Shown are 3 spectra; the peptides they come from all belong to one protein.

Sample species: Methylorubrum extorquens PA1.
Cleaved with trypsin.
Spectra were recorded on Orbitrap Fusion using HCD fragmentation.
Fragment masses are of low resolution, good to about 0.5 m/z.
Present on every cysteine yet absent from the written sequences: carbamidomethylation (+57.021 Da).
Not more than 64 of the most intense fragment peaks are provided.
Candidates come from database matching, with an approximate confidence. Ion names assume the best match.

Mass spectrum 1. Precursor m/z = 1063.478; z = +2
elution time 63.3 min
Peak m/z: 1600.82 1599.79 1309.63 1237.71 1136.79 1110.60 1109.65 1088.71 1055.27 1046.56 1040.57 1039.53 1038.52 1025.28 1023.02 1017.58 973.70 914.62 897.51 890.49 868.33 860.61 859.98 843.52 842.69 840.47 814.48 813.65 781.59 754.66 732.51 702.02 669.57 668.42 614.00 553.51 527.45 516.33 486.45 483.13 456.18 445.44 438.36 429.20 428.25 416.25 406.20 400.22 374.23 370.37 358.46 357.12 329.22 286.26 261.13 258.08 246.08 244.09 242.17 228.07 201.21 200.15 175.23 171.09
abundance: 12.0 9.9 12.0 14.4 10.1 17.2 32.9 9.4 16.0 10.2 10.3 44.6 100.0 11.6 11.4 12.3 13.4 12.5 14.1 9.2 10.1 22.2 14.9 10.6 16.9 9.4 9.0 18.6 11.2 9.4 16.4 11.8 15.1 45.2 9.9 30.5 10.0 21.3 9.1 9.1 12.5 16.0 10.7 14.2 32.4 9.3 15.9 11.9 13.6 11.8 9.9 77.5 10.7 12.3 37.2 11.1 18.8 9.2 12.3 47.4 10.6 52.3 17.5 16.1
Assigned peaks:
- 171.09: b2
- 175.23: y1
- 228.07: y2-18
- 242.17: a3
- 246.08: y2
- 406.20: y3
- 428.25: a5
- 438.36: b5-18
- 456.18: b5
- 527.45: b6
- 553.51: y4
- 668.42: y5
- 669.57: y5 M+1
- 781.59: y6
- 1017.58: b11
- 1038.52: y8
- 1039.53: y8 M+1
- 1088.71: b12
- 1109.65: y9
- 1110.60: y9 M+1
- 1237.71: y10
- 1599.79: y14
- 1600.82: y14 M+1
Top hit: VAVDAAGSM[Oxidation]AQAPCIDFCAR (near certain)

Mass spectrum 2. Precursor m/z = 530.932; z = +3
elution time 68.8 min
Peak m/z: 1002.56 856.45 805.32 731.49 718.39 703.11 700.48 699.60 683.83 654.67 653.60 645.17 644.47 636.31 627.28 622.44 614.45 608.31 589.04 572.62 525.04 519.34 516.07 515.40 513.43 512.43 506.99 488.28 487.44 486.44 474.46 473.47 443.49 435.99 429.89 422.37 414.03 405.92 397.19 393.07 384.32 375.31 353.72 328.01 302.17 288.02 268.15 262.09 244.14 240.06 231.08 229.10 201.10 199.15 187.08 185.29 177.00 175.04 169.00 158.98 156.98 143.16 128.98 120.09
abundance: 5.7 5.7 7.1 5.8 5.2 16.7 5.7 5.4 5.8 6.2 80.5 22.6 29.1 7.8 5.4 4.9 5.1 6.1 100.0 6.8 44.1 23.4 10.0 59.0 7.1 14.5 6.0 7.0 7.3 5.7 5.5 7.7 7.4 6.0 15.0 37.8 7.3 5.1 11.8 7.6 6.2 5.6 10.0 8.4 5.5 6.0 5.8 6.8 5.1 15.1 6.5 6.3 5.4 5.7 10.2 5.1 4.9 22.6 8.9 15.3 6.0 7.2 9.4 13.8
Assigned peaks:
- 120.09: Imm-F
- 169.00: b2-18
- 175.04: y1
- 187.08: b2
- 268.15: b3-18
- 353.72: y5^2
- 397.19: b4-18
- 422.37: y6^2
- 515.40: y7^2
- 525.04: parent-18^3
- 589.04: y8^2
- 644.47: y9-18^2
- 653.60: y9^2
- 703.11: y10^2
- 731.49: y11^2
Top hit: EGVEFWHFLRDR (near certain)

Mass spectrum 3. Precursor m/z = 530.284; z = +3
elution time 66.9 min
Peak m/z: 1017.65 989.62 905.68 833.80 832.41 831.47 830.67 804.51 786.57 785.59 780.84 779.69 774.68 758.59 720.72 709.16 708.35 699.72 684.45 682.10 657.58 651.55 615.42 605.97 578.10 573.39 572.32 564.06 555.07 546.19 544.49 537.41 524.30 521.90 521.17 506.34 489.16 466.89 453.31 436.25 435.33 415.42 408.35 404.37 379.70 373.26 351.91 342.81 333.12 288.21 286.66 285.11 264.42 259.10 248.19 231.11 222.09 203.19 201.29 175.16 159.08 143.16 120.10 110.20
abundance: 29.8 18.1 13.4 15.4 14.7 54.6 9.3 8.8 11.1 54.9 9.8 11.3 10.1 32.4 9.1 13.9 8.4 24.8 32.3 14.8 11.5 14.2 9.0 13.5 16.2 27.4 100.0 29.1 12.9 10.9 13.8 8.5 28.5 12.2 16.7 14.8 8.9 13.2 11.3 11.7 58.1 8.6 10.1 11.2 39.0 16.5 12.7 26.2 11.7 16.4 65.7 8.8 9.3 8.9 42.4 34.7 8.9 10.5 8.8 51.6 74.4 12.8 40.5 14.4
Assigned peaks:
- 110.20: Imm-H
- 120.10: Imm-F
- 159.08: Imm-W
- 175.16: y1
- 286.66: y4^2
- 288.21: y2
- 342.81: b6^2
- 379.70: y5^2
- 435.33: y3
- 436.25: y3 M+1
- 453.31: y6^2
- 572.32: y4
- 573.39: y4 M+1
- 578.10: b9^2
- 651.55: b10^2 or y10-18^2
- 684.45: b6
- 758.59: y5
- 831.47: b7
- 832.41: b7 M+1
- 1017.65: b8
Top hit: LREGVEFWHFLR (near certain)

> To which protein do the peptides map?
Hopanoid biosynthesis associated radical SAM protein HpnJ (hpnJ, A0A1S1P5S0).

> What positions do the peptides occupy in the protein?
VAVDAAGSMAQAPCIDFCAR (107-126), LREGVEFWHFLR (457-468), EGVEFWHFLRDR (459-470).

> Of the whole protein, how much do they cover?
The sequence coverage is 34 of 474 residues, equal to 7%.